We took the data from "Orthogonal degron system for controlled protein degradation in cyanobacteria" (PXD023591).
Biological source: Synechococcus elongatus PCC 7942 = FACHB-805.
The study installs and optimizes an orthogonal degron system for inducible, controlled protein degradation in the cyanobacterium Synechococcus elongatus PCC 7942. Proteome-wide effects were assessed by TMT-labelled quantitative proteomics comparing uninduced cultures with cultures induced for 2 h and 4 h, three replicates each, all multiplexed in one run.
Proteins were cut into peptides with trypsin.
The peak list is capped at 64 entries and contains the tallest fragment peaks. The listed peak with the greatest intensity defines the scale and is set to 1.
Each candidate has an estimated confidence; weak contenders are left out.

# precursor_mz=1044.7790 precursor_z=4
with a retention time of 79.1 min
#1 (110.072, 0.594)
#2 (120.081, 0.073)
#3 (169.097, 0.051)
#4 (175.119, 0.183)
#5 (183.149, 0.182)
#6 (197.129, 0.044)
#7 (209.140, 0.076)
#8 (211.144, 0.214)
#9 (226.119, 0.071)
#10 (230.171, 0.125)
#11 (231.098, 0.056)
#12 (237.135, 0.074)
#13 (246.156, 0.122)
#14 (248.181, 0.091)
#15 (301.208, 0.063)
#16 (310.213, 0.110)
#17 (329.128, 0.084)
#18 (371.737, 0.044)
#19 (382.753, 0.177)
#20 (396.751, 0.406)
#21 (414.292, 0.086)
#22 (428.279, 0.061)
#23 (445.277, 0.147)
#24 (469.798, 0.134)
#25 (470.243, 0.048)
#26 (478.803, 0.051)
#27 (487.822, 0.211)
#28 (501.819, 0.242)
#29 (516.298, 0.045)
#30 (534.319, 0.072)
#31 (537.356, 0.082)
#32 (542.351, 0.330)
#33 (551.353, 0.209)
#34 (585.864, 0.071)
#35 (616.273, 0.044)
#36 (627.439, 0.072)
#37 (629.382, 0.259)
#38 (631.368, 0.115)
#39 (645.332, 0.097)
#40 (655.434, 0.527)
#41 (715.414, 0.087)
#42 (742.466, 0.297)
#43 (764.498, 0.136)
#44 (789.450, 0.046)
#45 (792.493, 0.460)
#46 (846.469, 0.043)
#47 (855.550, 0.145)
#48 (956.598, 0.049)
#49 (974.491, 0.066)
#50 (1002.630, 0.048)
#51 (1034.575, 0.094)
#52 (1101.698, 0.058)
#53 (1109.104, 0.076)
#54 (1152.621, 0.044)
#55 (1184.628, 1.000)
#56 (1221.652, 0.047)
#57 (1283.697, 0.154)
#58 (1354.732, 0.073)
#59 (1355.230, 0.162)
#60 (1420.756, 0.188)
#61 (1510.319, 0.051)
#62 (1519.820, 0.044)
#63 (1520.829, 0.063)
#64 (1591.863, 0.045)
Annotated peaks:
y1 +R	175.12
y2 +A	246.16
y6	645.33
y9 +SIE	974.49
y11 +PL	1184.63
y12 +V	1283.70
y13 +H	1420.76
y14 +V	1519.82
b1 +(+229.16)-A	301.21
b2 +I	414.29
b3 +Q	542.35
b4 +L	655.43
b5 +H	792.49
b5 2+	396.75
b6 2+ +P	445.28
b7 +L	1002.63
b7 2+	501.82
b8 +V	1101.70
b8 2+	551.35
b9 2+ +C(+57.02)	631.37
b11 2+ +PA	715.41
a4	627.44
a5	764.50
int(PA)	169.10
int(PL-CO)	183.15
int(VP)	197.13
int(VH-CO)	209.14
int(PL)	211.14
int(VH)	237.14
int(PLV)	310.21
int(C(+57.02)PA)	329.13
int(PLVC(+57.02))	470.24
int(PAFNAD)	616.27
immonium H	110.07
immonium F	120.08
intact tag	230.17
y14 isotope	1520.83
Proposed sequence: (+229.16)-AIQLHPLVC(+57.02)PAFNADFDGDQM(+15.99)AVHVPLSIEAQAEAR
Estimated probability: 0.99
Formula: C181[13C]4H288N49[15N]O56S2
Monoisotopic mass: 4175.0771 Da
Share of listed intensity explained: 72%
Backbone bonds with an ion: 18 of 35
Neutral mass: 4175.087 Da
Order not shown by the fragments: P10-A11, F12-A22, P26-L27, S28-E30, A31-E34